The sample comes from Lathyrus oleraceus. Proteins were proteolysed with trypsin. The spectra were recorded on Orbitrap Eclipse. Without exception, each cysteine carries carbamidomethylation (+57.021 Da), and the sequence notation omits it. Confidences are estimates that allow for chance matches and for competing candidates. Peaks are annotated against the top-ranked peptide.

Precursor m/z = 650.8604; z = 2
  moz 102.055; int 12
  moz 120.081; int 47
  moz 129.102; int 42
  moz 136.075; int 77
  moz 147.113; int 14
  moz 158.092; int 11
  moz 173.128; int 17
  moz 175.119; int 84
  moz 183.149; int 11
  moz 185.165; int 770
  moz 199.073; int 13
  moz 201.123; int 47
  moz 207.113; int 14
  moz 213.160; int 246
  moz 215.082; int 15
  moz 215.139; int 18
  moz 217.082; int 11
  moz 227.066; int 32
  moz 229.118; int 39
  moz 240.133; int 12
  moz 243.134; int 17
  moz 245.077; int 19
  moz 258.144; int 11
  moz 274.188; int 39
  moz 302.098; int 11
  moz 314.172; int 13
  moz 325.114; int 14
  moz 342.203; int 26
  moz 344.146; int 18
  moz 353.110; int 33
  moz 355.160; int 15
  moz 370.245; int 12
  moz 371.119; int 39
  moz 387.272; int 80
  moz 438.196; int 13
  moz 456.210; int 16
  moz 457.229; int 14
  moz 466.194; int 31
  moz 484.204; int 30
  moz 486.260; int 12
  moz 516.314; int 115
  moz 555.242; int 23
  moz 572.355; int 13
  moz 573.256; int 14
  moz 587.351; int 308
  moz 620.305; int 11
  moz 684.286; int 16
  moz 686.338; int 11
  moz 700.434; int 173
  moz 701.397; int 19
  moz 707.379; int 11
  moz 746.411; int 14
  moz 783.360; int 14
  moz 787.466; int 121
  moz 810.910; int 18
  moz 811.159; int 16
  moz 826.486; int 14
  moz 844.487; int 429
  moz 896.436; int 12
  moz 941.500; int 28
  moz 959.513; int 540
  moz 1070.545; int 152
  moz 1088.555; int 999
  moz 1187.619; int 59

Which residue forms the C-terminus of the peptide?
R, that is, arginine.

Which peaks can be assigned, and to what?
- y1, 175.119
- y2, 274.188
- y3, 387.272
- y4, 516.314
- y5, 587.351
- y6, 700.434
- y7, 787.466
- y8, 844.487
- y9, 959.513
- y10, 1088.555
- y11, 1187.619
- b2, 213.160
- b3, 342.203
- b4, 457.229
- y1-17, 158.092
- y3-17, 370.245
- y9-18, 941.500
- y10-18, 1070.545
- b9-18, 896.436
- a2, 185.165
- int SL-28, 173.128
- int SL, 201.123
- int EL-28, 215.139
- int ED-28, 217.082
- int ED-18, 227.066
- int VE, 229.118
- int GSL-18, 240.133
- int EL, 243.134
- int ED, 245.077
- int GSL, 258.144
- int EDG, 302.098
- int LAE, 314.172
- int VED, 344.146
- immonium E, 102.055

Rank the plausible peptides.
LVEDGSLAELVR
Chance of being right: 99%
Runners-up: -

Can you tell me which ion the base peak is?
m/z 1088.555, ion y10, the last 10 residues (EDGSLAELVR), charge 1+.

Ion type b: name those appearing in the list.
b2, b3 and b4.

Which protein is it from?
Xylose isomerase (KIW84_040385, A0A9D4XA28, Pisum sativum), residues 416 to 427.